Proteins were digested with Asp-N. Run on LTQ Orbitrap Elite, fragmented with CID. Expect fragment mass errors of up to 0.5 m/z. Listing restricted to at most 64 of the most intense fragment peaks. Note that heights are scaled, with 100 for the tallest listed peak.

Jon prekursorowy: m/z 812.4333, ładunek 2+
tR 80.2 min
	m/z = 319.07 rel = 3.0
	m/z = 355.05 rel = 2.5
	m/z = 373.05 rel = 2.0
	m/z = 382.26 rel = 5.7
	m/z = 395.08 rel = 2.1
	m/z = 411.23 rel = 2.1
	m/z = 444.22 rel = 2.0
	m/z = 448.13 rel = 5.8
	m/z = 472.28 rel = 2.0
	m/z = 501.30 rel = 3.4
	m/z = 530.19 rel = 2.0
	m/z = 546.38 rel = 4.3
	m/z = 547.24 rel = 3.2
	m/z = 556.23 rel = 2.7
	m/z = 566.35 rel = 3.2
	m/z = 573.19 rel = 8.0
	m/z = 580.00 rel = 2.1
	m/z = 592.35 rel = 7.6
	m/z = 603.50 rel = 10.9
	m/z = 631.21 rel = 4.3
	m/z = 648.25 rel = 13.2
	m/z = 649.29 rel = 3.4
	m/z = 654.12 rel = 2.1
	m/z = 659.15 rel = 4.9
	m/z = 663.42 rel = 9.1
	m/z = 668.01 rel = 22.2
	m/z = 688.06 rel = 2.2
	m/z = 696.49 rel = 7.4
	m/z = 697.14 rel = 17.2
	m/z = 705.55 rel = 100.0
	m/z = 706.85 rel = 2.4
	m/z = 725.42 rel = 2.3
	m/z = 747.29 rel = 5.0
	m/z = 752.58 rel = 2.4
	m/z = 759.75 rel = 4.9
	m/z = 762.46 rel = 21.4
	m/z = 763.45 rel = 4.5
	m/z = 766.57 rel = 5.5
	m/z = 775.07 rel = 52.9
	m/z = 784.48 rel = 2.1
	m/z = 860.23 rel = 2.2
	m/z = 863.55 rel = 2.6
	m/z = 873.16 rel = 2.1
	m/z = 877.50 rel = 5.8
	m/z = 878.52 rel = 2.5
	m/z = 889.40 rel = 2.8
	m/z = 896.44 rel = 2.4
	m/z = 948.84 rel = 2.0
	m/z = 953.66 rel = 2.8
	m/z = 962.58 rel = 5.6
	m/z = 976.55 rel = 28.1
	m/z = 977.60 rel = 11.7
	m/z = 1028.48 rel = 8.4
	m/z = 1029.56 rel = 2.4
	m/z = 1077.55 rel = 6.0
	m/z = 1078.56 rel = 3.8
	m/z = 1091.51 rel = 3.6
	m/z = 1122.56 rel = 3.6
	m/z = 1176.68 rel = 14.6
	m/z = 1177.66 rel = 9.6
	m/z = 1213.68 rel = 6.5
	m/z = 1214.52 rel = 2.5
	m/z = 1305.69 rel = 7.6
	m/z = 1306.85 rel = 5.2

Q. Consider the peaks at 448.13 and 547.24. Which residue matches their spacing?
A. Delta = 99.11; match: valine (V) (residue mass 99.07).

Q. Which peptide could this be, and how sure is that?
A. DVPVGKPLAVTVENEG, confident, 99%

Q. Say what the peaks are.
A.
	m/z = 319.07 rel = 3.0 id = y3+
	m/z = 355.05 rel = 2.5 id = unassigned
	m/z = 373.05 rel = 2.0 id = unassigned
	m/z = 382.26 rel = 5.7 id = unassigned
	m/z = 395.08 rel = 2.1 id = unassigned
	m/z = 411.23 rel = 2.1 id = b4+
	m/z = 444.22 rel = 2.0 id = unassigned
	m/z = 448.13 rel = 5.8 id = y4+
	m/z = 472.28 rel = 2.0 id = unassigned
	m/z = 501.30 rel = 3.4 id = unassigned
	m/z = 530.19 rel = 2.0 id = y5-NH3+
	m/z = 546.38 rel = 4.3 id = unassigned
	m/z = 547.24 rel = 3.2 id = y5+
	m/z = 556.23 rel = 2.7 id = unassigned
	m/z = 566.35 rel = 3.2 id = unassigned
	m/z = 573.19 rel = 8.0 id = unassigned
	m/z = 580.00 rel = 2.1 id = unassigned
	m/z = 592.35 rel = 7.6 id = unassigned
	m/z = 603.50 rel = 10.9 id = unassigned
	m/z = 631.21 rel = 4.3 id = y6-NH3+
	m/z = 648.25 rel = 13.2 id = y6+
	m/z = 649.29 rel = 3.4 id = y6+ M+1
	m/z = 654.12 rel = 2.1 id = unassigned
	m/z = 659.15 rel = 4.9 id = unassigned
	m/z = 663.42 rel = 9.1 id = unassigned
	m/z = 668.01 rel = 22.2 id = unassigned
	m/z = 688.06 rel = 2.2 id = unassigned
	m/z = 696.49 rel = 7.4 id = unassigned
	m/z = 697.14 rel = 17.2 id = unassigned
	m/z = 705.55 rel = 100.0 id = y14++
	m/z = 706.85 rel = 2.4 id = unassigned
	m/z = 725.42 rel = 2.3 id = unassigned
	m/z = 747.29 rel = 5.0 id = y7+
	m/z = 752.58 rel = 2.4 id = unassigned
	m/z = 759.75 rel = 4.9 id = unassigned
	m/z = 762.46 rel = 21.4 id = unassigned
	m/z = 763.45 rel = 4.5 id = unassigned
	m/z = 766.57 rel = 5.5 id = unassigned
	m/z = 775.07 rel = 52.9 id = b15++
	m/z = 784.48 rel = 2.1 id = unassigned
	m/z = 860.23 rel = 2.2 id = unassigned
	m/z = 863.55 rel = 2.6 id = unassigned
	m/z = 873.16 rel = 2.1 id = unassigned
	m/z = 877.50 rel = 5.8 id = b9+
	m/z = 878.52 rel = 2.5 id = b9+ M+1
	m/z = 889.40 rel = 2.8 id = unassigned
	m/z = 896.44 rel = 2.4 id = unassigned
	m/z = 948.84 rel = 2.0 id = unassigned
	m/z = 953.66 rel = 2.8 id = unassigned
	m/z = 962.58 rel = 5.6 id = unassigned
	m/z = 976.55 rel = 28.1 id = b10+
	m/z = 977.60 rel = 11.7 id = b10+ M+1
	m/z = 1028.48 rel = 8.4 id = y10+
	m/z = 1029.56 rel = 2.4 id = y10+ M+1
	m/z = 1077.55 rel = 6.0 id = b11+
	m/z = 1078.56 rel = 3.8 id = b11+ M+1
	m/z = 1091.51 rel = 3.6 id = unassigned
	m/z = 1122.56 rel = 3.6 id = unassigned
	m/z = 1176.68 rel = 14.6 id = b12+
	m/z = 1177.66 rel = 9.6 id = b12+ M+1
	m/z = 1213.68 rel = 6.5 id = y12+
	m/z = 1214.52 rel = 2.5 id = y12+ M+1
	m/z = 1305.69 rel = 7.6 id = b13+
	m/z = 1306.85 rel = 5.2 id = b13+ M+1

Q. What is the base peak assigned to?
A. At m/z 705.55 the ion is y14++, which denotes the last 14 residues (PVGKPLAVTVENEG), charge 2+.

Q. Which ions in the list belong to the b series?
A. b4, b9, b10, b11, b12, b13 and b15.

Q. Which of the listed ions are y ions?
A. y3, y4, y5, y6, y7, y10, y12 and y14.